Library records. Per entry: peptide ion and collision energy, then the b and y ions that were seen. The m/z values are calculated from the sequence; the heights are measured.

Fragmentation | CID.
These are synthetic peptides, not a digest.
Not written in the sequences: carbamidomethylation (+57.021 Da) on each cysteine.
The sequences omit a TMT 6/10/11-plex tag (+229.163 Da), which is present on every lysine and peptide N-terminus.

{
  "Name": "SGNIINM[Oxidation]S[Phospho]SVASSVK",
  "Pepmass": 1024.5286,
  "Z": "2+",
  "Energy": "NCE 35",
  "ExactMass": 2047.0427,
  "MZ": [376.276, 475.344, 488.267, 562.376, 601.351, 649.408, 714.435, 720.445, 819.514, 828.478, 837.920, 866.431, 906.546, 975.513, 1220.579, 1334.622, 1399.649, 1447.707, 1672.781],
  "h": [0.07, 0.01, 0.01, 0.02, 0.03, 0.02, 0.03, 0.03, 0.02, 0.02, 0.01, 0.01, 0.05, 1.00, 0.01, 0.02, 0.01, 0.01, 0.01],
  "assignment": ["y(1)", "y(2)", "b(3)", "y(3)", "b(4)", "y(4)", "b(5)", "y(5)", "y(6)", "b(6)", "y(13)^2+", "y(14)^2+", "y(7)", "b(7)", "y(9)", "y(10)", "b(11)", "y(11)", "b(14)"]
}

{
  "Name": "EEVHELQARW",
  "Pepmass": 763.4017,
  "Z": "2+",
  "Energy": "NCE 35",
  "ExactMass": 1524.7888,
  "MZ": [359.213, 361.198, 427.216, 432.235, 470.243, 483.758, 488.255, 547.788, 560.294, 583.306, 584.299, 587.324, 661.357, 673.378, 724.383, 802.421, 853.425, 939.480, 966.509, 1038.548, 1094.568, 1165.605, 1167.591],
  "h": [0.26, 0.03, 0.23, 0.06, 0.06, 0.20, 0.66, 0.29, 0.20, 0.17, 0.06, 0.43, 1.00, 0.63, 0.40, 0.23, 0.57, 0.49, 0.23, 0.37, 0.11, 0.09, 0.26],
  "assignment": ["b(1)", "y(2)", "b(5)^2+", "y(3)", "y(7)^2+", "b(6)^2+", "b(2)", "b(7)^2+", "y(4)", "b(8)^2+", "y(9)^2+", "b(3)", "b(9)^2+", "y(5)", "b(4)", "y(6)", "b(5)", "y(7)", "b(6)", "y(8)", "b(7)", "b(8)", "y(9)"]
}

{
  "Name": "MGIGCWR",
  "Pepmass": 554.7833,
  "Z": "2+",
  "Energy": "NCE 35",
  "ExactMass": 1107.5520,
  "MZ": [175.119, 361.198, 418.232, 521.229, 531.316, 578.250, 588.338, 691.334, 748.356, 934.448],
  "h": [0.09, 0.25, 0.13, 0.02, 0.28, 0.16, 0.16, 0.07, 1.00, 0.25],
  "assignment": ["y(1)", "y(2)", "b(2)", "y(3)", "b(3)", "y(4)", "b(4)", "y(5)", "y(6)", "b(6)"]
}

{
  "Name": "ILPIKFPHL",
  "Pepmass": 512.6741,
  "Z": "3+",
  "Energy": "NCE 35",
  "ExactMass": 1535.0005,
  "MZ": [269.161, 343.254, 366.214, 435.774, 456.338, 540.842, 585.904, 597.384, 634.431, 666.475, 702.960, 870.540],
  "h": [0.09, 0.07, 0.15, 0.03, 0.16, 0.03, 1.00, 0.02, 0.07, 0.03, 0.07, 0.01],
  "assignment": ["y(2)", "b(1)", "y(3)", "y(5)^2+", "b(2)", "y(7)^2+", "b(6)^2+", "y(8)^2+", "b(7)^2+", "b(4)", "b(8)^2+", "y(5)"]
}

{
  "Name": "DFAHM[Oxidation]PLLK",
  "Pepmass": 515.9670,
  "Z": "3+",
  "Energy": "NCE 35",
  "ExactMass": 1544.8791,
  "MZ": [345.197, 350.684, 376.276, 424.202, 472.729, 489.360, 492.266, 529.271, 563.303, 585.813, 601.352, 602.444, 699.497, 700.362, 846.532, 847.397],
  "h": [0.02, 0.49, 0.13, 1.00, 0.04, 0.19, 0.03, 0.12, 0.06, 0.09, 0.02, 0.04, 0.58, 0.33, 0.01, 0.08],
  "assignment": ["b(1)", "b(4)^2+", "y(1)", "b(5)^2+", "b(6)^2+", "y(2)", "b(2)", "b(7)^2+", "b(3)", "b(8)^2+", "y(8)^2+", "y(3)", "y(4)", "b(4)", "y(5)", "b(5)"]
}